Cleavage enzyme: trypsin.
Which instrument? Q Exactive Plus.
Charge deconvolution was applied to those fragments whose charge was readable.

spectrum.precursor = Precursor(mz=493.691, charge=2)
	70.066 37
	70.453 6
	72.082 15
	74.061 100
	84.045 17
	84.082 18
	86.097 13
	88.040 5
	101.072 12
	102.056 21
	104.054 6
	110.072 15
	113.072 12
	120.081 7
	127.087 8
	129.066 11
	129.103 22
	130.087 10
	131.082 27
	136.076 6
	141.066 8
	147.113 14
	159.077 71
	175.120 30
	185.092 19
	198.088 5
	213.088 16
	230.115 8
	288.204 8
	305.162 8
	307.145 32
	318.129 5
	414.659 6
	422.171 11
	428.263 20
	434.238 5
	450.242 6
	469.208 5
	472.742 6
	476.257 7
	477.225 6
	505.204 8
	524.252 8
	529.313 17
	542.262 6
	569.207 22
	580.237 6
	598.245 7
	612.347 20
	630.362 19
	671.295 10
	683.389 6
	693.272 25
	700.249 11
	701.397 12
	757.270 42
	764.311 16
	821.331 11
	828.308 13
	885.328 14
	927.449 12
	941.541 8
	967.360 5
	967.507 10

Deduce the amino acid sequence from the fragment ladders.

The precursor ion (m/z 493.691, charge 2+) has a neutral mass of 985.367 Da.

y-ion ladder, read starting at the C-terminus, from H2O plus a proton (19.018):
y1 147.113: +128.095 = K
y2 307.145: +160.032 = C(+57.02)
y3 422.171: +115.026 = D
y4 569.207: +147.036 = M(+15.99)
y5 700.249: +131.042 = M
y6 757.270: +57.021 = G
y7 828.308: +71.038 = A
y8 885.328: +57.020 = G
Remaining mass between the last y ion and MH+: 101.05 = T

Reading the b ions from the N-terminus, with a proton (1.007) as the start:
b2 159.077: +158.070 = a gap that could be A + S, or G + T
b3 230.115: +71.038 = A

The matching sequence is TGAGMM(+15.99)DC(+57.02)K, which has a calculated mass of 985.367 Da.

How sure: strong, 95%
Annotated peaks: a1 74.061, Imm-K-NH3 84.082, Imm-D 88.040, internal-GA-CO 101.072, Imm-M 104.054, internal-GA 129.066, y1-H2O 129.103, y1-NH3 130.087, a2 131.082, b2-H2O 141.066, y1 147.113, b2 159.077, b3 230.115, y2 307.145, y7++ 414.659, y3 422.171, y4 569.207, y6-CH4SO 693.272, y5 700.249, y6 757.270, y7-CH4SO 764.311, y8-CH4SO 821.331, y7 828.308, y8 885.328